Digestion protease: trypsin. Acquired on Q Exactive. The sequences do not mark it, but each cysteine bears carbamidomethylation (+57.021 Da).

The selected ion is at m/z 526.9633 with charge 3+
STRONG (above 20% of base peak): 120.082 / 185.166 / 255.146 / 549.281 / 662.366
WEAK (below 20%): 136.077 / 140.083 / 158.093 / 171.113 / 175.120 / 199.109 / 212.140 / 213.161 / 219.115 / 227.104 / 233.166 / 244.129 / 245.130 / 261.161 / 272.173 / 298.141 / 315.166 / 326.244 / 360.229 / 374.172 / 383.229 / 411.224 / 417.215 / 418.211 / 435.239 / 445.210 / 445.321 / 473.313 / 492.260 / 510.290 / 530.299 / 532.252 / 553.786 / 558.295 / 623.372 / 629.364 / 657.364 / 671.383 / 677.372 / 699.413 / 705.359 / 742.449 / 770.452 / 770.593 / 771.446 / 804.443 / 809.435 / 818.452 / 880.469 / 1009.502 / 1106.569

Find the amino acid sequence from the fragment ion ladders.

Since the precursor at m/z 526.9633 has charge 3+, its neutral mass is 1577.868 Da.

Starting from water plus a proton (19.018), the y series reads from the C-terminus:
y1 175.120: +156.102 = R
y2 272.173: +97.053 = P
y3 435.239: +163.066 = Y
y4 492.260: +57.021 = G
y5 549.281: +57.021 = G
y6 662.366: +113.085 = L/I
y7 809.435: +147.069 = F
y8 880.469: +71.034 = A
y10 1106.569: +226.100 = a gap (could be E + P, in either order)
Whole peptide (MH+) minus the last y ion: 472.31 = a stretch that the mass alone does not identify

In the b series, reading runs from the N-terminus and begins at a proton (1.007):
b2 213.161: +212.154 = a gap (could be L/I + V, in either order)
b3 326.244: +113.083 = L/I
b4 473.313: +147.069 = F
b6 699.413: +226.100 = a gap (could be E + P, in either order)
b7 770.452: +71.039 = A

From these steps alone: <212.154>LF<226.100>AFLGGYPR. L = Leu or Ile.

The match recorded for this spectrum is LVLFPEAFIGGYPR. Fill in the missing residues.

The gap of 212.154 is LV, calculated 212.152.
The gap of 226.100 is PE, calculated 226.095.
Peptide mass: 1577.861 Da (calculated).

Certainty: 0.99
Interpreted peaks:
175.12	y1 +R
272.17	y2 +P
435.24	y3 +Y
492.26	y4 +G
549.28	y5 +G
662.37	y6 +I
809.44	y7 +F
880.47	y8 +A
1106.57	y10 +PE
553.79	y10²⁺
213.16	b2 +LV
326.24	b3 +L
473.31	b4 +F
699.41	b6 +PE
770.45	b7 +A
158.09	y1-NH3
255.15	y2-NH3
418.21	y3-NH3
532.25	y5-NH3
185.17	a2
445.32	a4
742.45	a7
171.11	IG internal
199.11	PE-CO internal
219.12	AF internal
227.10	PE internal
233.17	LF-CO internal
245.13	FP internal
261.16	LF internal
298.14	PEA internal
360.23	VLF internal
374.17	FPE internal
445.21	FPEA internal
558.30	PEAFI internal
120.08	F immonium
136.08	Y immonium